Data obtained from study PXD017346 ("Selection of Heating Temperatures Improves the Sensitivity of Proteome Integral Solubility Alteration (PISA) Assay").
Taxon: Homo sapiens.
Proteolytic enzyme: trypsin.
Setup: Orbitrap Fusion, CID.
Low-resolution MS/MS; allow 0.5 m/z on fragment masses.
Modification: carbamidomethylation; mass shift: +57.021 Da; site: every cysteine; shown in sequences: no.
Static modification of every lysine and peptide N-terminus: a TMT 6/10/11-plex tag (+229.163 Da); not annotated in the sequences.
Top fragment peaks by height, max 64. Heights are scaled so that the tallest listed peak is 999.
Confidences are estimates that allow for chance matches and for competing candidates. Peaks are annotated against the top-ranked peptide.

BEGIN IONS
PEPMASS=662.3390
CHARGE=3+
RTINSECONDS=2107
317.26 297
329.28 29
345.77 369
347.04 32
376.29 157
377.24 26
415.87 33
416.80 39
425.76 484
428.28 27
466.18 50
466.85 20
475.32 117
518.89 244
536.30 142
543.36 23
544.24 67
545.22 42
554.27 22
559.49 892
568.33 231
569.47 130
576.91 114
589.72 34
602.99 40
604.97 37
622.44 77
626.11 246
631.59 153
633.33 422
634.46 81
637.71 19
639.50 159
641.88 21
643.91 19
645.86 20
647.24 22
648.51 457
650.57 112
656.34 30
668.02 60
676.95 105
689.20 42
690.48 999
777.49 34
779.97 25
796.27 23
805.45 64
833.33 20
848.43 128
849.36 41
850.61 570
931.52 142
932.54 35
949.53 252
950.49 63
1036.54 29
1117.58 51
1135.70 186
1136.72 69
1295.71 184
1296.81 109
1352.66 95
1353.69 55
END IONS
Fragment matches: 376.29 -> y1 +K | 536.30 -> y2 +C | 633.33 -> y3 +P | 317.26 -> y3 2+ | 850.61 -> y5 +CG | 425.76 -> y5 2+ | 1036.54 -> y6 +W | 518.89 -> y6 2+ | 604.97 -> y8 2+ +AT | 329.28 -> b1 +V | 428.28 -> b2 +V | 543.36 -> b3 +D | 777.49 -> b5 +FS | 848.43 -> b6 +A | 949.53 -> b7 +T | 475.32 -> b7 2+ | 1135.70 -> b8 +W | 568.33 -> b8 2+ | 1352.66 -> b10 +CG | 676.95 -> b10 2+ | 805.45 -> b12 2+ +PC | 415.87 -> b6-H2O 2+ | 931.52 -> b7-H2O | 1117.58 -> b8-H2O | 559.49 -> b8-H2O 2+ | 668.02 -> b10-H2O 2+ | 345.77 -> y4 2+ or b4 2+ | 639.50 -> b9-H2O 2+ or y9-H2O 2+ | 648.51 -> y9 2+ or b9 2+ | 690.48 -> y4 or b4 | 1295.71 -> y9 or b9 | 377.24 -> y1 isotope | 634.46 -> y3 isotope | 849.36 -> b6 isotope | 932.54 -> b7-H2O isotope | 950.49 -> b7 isotope | 1136.72 -> b8 isotope | 1353.69 -> b10 isotope
Sequence: VVDFSATWCGPCK
Probability: 99%
Elemental formula: C83[13C]8H139N19[15N]2O24S2
Calculated mass: 1983.9952 Da
Precursor error: -0.0 ppm
Matched intensity: 83%
Bonds covered: 10 of 12
Organism: Homo sapiens
Precursor neutral mass: 1983.995 Da
Cleavage: one end was not made by the enzyme